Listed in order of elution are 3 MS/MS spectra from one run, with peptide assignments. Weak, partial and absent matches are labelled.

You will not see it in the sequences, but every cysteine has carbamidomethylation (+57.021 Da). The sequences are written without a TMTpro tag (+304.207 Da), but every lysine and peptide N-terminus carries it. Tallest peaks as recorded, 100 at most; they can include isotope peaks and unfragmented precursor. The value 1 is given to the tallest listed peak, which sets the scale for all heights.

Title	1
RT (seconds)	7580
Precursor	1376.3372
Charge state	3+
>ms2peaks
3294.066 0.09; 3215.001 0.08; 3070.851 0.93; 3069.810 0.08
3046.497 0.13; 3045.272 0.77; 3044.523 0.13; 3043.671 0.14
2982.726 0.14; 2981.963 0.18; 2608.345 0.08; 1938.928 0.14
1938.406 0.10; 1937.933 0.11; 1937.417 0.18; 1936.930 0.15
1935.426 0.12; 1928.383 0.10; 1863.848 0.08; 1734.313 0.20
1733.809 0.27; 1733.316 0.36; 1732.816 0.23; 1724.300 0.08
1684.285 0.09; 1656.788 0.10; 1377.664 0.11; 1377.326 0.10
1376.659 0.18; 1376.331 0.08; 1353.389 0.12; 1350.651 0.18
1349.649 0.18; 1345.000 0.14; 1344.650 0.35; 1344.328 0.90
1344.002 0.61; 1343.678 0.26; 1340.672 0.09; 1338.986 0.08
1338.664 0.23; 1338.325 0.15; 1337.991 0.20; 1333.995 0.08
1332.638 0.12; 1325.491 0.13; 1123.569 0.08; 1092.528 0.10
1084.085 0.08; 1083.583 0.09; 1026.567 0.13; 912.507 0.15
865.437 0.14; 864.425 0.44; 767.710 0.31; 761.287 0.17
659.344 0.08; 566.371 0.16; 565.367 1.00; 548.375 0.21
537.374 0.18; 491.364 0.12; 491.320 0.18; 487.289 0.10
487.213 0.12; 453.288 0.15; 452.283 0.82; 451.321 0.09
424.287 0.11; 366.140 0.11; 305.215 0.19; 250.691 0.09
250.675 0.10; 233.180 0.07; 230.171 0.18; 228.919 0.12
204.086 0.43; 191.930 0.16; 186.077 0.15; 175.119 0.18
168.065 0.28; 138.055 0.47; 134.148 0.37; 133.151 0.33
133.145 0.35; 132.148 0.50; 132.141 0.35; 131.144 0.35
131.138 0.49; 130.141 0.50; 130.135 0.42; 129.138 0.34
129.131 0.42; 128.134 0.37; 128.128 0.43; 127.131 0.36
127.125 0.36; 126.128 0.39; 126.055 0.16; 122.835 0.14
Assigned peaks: 565.367 is b2, 452.283 is b1, 130.141 is reporter, 132.148 is reporter, 131.138 is reporter, 864.425 is y7, 128.128 is reporter, 129.131 is reporter, 130.135 is reporter, 126.128 is reporter, 134.148 is reporter, 128.134 is reporter, 1733.316 is y28-H3PO4++ isotope, 127.125 is reporter, 127.131 is reporter, 133.145 is reporter, 132.141 is reporter, 131.144 is reporter, 129.138 is reporter, 133.151 is reporter, 1733.809 is y28-H3PO4++ 2nd isotope, 1732.816 is y28-H3PO4++, 1734.313 is y28-H3PO4++ 3rd isotope, 305.215 is cleaved tag, 175.119 is y1, 537.374 is a2, 1349.649 is y11, 1350.651 is y11 isotope, 566.371 is b2 isotope, 453.288 is b1 isotope, 912.507 is b11++, 1026.567 is b13++, 424.287 is a1, 1092.528 is y9, 1083.583 is b14++, 1684.285 is y27-H3PO4++, 1340.672 is b19-H3PO4++, 1084.085 is b14++ isotope
Candidate sequences: {"FIPGPEETSEKVENGS(ph)LCDQEIDSICSIER": "strong, 90%"}
Mods: phosphorylation on S16 | Chemical formula: C159[13C]14H279N40[15N]4O65PS2 | Mass error: +11.8 ppm | Cleavage: one end was not made by the enzyme | Order not shown by the fragments: P3-K11, V12-E13, G15-D19, Q20-E21, I22-D23, S24-E29

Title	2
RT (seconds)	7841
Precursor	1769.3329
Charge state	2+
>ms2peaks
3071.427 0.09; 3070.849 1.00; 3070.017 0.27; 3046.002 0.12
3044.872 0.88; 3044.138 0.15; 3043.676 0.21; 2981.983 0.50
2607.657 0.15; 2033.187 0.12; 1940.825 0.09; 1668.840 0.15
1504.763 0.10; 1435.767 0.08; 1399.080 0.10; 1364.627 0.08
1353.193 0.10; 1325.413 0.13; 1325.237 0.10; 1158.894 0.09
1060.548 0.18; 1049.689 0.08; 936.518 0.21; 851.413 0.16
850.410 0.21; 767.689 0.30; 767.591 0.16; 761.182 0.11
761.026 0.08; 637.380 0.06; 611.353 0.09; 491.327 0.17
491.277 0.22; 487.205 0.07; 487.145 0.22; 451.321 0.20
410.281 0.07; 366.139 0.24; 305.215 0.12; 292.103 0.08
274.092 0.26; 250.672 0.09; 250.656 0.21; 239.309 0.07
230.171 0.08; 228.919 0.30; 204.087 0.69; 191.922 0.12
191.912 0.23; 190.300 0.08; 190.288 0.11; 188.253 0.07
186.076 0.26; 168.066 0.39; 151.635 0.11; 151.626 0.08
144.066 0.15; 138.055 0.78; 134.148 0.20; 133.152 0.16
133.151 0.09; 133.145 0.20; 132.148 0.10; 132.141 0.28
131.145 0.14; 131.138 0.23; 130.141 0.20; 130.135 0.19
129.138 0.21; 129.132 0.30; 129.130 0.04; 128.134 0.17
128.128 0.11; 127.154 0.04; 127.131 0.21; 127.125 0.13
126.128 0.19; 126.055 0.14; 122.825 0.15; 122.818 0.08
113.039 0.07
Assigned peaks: 129.132 is reporter, 132.141 is reporter, 131.138 is reporter, 129.138 is reporter, 936.518 is y5, 850.410 is b5, 127.131 is reporter, 130.141 is reporter, 133.145 is reporter, 451.321 is y1, 134.148 is reporter, 130.135 is reporter, 126.128 is reporter, 1060.548 is b7, 128.134 is reporter, 851.413 is b5 isotope, 133.152 is reporter, 131.145 is reporter, 127.125 is reporter, 305.215 is cleaved tag, 128.128 is reporter, 132.148 is reporter, 1504.763 is y10, 133.151 is reporter, 611.353 is y2, 129.130 is reporter
Candidate sequences: {"AEESEPLPS(ph)CPGSPPLPDDLQPLDCK via the M+1 peak": "very weak, 35%", "AEESEPLPSCPGS(ph)PPLPDDLQPLDCK via the M+1 peak": "very weak, 25%"}

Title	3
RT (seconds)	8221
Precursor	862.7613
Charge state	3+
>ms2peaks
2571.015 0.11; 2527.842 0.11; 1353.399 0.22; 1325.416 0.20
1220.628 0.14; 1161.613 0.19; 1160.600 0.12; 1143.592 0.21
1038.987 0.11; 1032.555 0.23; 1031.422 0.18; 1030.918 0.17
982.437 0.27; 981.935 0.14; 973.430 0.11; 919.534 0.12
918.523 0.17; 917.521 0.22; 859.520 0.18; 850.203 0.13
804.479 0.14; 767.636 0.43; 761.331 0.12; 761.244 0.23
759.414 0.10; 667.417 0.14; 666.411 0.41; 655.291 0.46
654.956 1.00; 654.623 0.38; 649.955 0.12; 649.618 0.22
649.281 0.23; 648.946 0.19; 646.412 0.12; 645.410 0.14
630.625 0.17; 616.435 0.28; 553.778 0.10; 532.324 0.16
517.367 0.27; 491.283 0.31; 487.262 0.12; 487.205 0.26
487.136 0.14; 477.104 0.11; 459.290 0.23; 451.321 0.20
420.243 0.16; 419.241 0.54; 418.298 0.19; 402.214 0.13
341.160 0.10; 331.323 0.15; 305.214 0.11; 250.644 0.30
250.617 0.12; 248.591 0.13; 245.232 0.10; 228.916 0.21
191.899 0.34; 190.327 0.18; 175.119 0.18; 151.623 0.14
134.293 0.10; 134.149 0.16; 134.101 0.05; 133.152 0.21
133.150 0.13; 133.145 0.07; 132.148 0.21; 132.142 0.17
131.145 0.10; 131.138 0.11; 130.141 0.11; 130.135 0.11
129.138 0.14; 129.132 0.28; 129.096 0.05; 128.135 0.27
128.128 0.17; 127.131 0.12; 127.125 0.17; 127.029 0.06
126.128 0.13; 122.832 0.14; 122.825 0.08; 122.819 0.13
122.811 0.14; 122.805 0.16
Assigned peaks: 666.411 is y3, 491.283 is y6++, 616.435 is b3, 129.132 is reporter, 128.135 is reporter, 517.367 is b2, 132.148 is reporter, 133.152 is reporter, 451.321 is y1, 418.298 is b1, 859.520 is b5, 132.142 is reporter, 128.128 is reporter, 127.125 is reporter, 134.149 is reporter, 129.138 is reporter, 1220.628 is b8, 667.417 is y3 isotope, 126.128 is reporter, 133.150 is reporter, 127.131 is reporter, 130.141 is reporter, 131.138 is reporter, 130.135 is reporter, 305.214 is cleaved tag, 131.145 is reporter, 133.145 is reporter
Candidate sequences: {"IVVQDMDDAFS(ph)DSLSQK": "weak, 55%", "IVVQDMDDAFSDS(ph)LSQK": "weak, 45%"}

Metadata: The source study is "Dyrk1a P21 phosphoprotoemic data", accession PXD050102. The sample derives from Mus musculus. The study characterises knock-in mice carrying a human autism-linked Dyrk1a frameshift mutation (I48K) and tests whether early chronic lithium treatment rescues their phenotypes. Whole-brain phospho-proteomes were compared between wild-type and mutant mice, vehicle- or lithium-treated, at postnatal day 21. Only two fraction runs are deposited, so each run likely holds several conditions. Whole brains snap-frozen, trypsin-digested, fractionated by solid-phase extraction; phosphopeptides enriched by site-specific antibody immunoaffinity (protein A beads); LC-MS/MS on Orbitrap Fusion. Sample details: material: whole brain; time: postnatal day 21; extract: phosphopeptide immunoaffinity enrichment. The proteins underwent trypsin digestion. Fragmentation by HCD; spectra measured on Orbitrap Fusion.